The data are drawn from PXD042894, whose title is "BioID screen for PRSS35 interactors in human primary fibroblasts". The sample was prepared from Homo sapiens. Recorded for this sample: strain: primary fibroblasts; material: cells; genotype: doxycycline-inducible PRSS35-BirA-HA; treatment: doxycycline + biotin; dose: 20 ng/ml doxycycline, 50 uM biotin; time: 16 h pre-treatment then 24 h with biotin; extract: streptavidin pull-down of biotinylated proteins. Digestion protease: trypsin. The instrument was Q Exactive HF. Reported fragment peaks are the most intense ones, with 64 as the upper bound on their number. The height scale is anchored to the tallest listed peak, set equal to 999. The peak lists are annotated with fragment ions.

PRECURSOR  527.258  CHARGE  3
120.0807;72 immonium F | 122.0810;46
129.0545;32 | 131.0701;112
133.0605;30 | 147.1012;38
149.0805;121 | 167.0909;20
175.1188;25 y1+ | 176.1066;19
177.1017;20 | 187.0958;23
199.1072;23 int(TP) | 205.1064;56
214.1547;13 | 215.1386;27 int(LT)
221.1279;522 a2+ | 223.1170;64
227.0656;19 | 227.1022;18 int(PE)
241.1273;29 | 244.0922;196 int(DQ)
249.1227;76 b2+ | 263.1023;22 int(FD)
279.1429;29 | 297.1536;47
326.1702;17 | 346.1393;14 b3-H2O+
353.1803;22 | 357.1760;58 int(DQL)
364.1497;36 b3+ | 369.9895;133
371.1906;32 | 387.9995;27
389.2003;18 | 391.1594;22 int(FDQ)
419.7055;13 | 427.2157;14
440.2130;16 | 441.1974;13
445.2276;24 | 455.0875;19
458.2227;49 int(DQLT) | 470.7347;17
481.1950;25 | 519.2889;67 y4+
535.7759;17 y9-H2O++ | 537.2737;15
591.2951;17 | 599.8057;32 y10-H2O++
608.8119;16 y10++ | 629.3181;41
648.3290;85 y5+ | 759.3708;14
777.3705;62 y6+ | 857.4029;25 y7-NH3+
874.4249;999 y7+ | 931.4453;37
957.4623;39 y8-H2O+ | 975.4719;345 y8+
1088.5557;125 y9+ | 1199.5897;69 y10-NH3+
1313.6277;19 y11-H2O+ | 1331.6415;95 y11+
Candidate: TFDQLTPEESKER
Confidence: 0.99
Intensity explained: 72%
Precursor neutral mass: 1578.752 Da